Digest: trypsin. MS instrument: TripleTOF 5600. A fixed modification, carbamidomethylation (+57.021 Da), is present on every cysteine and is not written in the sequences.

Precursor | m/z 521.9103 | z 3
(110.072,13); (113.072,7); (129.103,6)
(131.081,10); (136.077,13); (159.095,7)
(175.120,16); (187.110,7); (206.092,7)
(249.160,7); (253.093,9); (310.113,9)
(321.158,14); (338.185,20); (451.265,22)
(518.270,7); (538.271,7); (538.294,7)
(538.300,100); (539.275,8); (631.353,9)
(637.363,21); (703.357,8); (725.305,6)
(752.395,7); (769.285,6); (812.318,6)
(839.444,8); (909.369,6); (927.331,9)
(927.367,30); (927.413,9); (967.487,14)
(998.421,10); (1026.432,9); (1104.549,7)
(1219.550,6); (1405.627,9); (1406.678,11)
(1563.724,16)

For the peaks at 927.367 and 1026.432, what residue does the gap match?
Between the peaks lies a gap of 99.065, matching valine (V), for which the residue mass is 99.068.

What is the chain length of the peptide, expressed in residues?
14 residues.

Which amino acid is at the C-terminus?
Residue: arginine (R).

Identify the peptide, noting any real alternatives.
GTWDHGASDVSLYR (confident)

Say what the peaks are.
110.072 → immonium H
131.081 → a2
136.077 → immonium Y
175.120 → y1
187.110 → int(VS)
253.093 → int(DH)
310.113 → int(DHG)
321.158 → y2-NH3
338.185 → y2
451.265 → y3
538.300 → y4
637.363 → y5
725.305 → b7
752.395 → y6
812.318 → b8
927.367 → b9
967.487 → y9
1026.432 → b10
1104.549 → y10
1219.550 → y11
1405.627 → y12
1563.724 → precursor